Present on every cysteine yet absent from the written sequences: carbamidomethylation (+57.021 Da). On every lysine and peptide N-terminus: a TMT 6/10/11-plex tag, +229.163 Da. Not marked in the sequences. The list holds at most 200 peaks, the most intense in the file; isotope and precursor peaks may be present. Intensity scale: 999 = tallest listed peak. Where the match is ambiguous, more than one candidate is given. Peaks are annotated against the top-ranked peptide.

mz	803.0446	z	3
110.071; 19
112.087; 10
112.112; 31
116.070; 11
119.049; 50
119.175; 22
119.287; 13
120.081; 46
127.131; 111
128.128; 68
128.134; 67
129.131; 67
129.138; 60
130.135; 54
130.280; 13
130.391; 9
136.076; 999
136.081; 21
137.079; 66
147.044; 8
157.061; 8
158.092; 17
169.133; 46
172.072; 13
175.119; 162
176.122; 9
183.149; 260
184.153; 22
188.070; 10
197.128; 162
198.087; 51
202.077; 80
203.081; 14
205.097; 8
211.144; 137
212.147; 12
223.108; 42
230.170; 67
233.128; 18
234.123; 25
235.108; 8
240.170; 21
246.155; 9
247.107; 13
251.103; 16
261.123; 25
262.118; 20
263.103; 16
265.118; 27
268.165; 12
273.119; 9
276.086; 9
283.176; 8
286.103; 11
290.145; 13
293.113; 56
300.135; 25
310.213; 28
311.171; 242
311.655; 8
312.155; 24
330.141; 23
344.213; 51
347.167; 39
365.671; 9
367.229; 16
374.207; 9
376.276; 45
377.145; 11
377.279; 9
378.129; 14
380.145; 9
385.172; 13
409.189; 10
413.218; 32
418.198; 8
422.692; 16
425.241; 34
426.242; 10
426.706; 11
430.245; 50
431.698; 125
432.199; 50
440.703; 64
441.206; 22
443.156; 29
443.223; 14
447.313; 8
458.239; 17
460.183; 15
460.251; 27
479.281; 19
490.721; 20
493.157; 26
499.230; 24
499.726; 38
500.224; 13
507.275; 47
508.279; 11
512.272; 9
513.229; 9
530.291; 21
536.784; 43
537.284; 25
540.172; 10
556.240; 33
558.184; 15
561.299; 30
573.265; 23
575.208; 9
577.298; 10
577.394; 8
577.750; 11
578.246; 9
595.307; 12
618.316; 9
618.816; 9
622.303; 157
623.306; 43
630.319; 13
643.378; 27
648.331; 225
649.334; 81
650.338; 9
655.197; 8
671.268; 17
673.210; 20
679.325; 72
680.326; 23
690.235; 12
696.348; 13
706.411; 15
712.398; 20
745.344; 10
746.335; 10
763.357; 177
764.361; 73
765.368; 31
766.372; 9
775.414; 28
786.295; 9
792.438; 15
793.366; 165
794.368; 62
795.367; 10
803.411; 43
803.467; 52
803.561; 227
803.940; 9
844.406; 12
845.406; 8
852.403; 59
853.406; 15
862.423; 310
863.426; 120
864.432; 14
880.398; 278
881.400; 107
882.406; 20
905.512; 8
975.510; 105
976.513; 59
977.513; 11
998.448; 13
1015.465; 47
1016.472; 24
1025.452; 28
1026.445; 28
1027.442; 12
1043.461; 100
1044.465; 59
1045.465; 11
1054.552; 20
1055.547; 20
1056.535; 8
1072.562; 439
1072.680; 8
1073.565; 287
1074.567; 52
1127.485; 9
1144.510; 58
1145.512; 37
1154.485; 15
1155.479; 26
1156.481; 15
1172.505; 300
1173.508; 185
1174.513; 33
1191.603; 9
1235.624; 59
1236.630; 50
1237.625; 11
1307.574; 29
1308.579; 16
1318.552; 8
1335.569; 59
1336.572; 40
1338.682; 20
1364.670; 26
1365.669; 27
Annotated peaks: 175.119 = y1 +R, 290.145 = y2 +D, 347.167 = y3 +G, 460.251 = y4 +I, 561.299 = y5 +T, 648.331 = y6 +S, 763.357 = y7 +D, 862.423 = y8 +V, 975.510 = y9 +I, 1072.562 = y10 +P, 536.784 = y10 2+, 1235.624 = y11 +Y, 618.316 = y11 2+, 1364.670 = y12 +E, 344.213 = b1 +N, 507.275 = b2 +Y, 622.303 = b3 +D, 679.325 = b4 +G, 793.366 = b5 +N, 880.398 = b6 +S, 1043.461 = b7 +Y, 1172.505 = b8 +E, 1335.569 = b9 +Y, 158.092 = y1-NH3, 273.119 = y2-NH3, 330.141 = y3-NH3, 443.223 = y4-NH3, 630.319 = y6-H2O, 745.344 = y7-H2O, 746.335 = y7-NH3, 1054.552 = y10-H2O, 1025.452 = b7-H2O, 1154.485 = b8-H2O, 1155.479 = b8-NH3, 1318.552 = b9-NH3, 479.281 = a2, 765.368 = a5, 852.403 = a6, 1015.465 = a7, 1144.510 = a8, 1307.574 = a9, 172.072 = internal GN, 183.149 = internal PI-CO, 211.144 = internal PI, 223.108 = internal SY-CO, 233.128 = internal YP-CO, 251.103 = internal SY, 261.123 = internal YP, 265.118 = internal YE-CO, 293.113 = internal YE, 310.213 = internal PIV, 374.207 = internal YPI, 380.145 = internal SYE, 425.241 = internal PIVD, 512.272 = internal PIVDS, 112.087 = imm R-NH3, 136.076 = imm Y, 230.170 = tag ion, 127.131 = reporter, 128.128 = reporter, 128.134 = reporter, 129.131 = reporter, 129.138 = reporter, 130.135 = reporter, 137.079 = imm Y iso1, 176.122 = y1 iso1, 184.153 = internal PI-CO iso1, 212.147 = internal PI iso1, 426.242 = internal PIVD iso1, 508.279 = b2 iso1, 537.284 = y10 2+ iso1, 618.816 = y11 2+ iso1, 623.306 = b3 iso1, 649.334 = y6 iso1, 650.338 = y6 iso2, 680.326 = b4 iso1, 764.361 = y7 iso1, 766.372 = a5 iso1, 794.368 = b5 iso1, 795.367 = b5 iso2, 853.406 = a6 iso1, 863.426 = y8 iso1, 864.432 = y8 iso2, 881.400 = b6 iso1, 882.406 = b6 iso2, 976.513 = y9 iso1, 977.513 = y9 iso2, 1016.472 = a7 iso1, 1044.465 = b7 iso1, 1045.465 = b7 iso2, 1055.547 = y10-H2O iso1, 1073.565 = y10 iso1, 1074.567 = y10 iso2, 1145.512 = a8 iso1, 1156.481 = b8-NH3 iso1, 1173.508 = b8 iso1, 1174.513 = b8 iso2, 1236.630 = y11 iso1, 1237.625 = y11 iso2, 1308.579 = a9 iso1, 1336.572 = b9 iso1, 1365.669 = y12 iso1
ID: NYDGNSYEYPIVDSTIGDR [near certain, 99%]
Theoretical neutral mass: 2406.1178 Da; Mass error: -2.4 ppm; Share of listed intensity explained: 74%; Cleavages seen: 18 of 18; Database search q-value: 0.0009; Measured neutral mass: 2406.112 Da

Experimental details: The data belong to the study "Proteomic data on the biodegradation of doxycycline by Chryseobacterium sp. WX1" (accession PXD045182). In terms of species, the sample is from Chryseobacterium sp. P567. Sample conditions: strain: WX1; material: cells; time: 24 h; medium: doxycycline degradation medium. enzyme=trypsin. Acquisition: HCD on Orbitrap Exploris 480.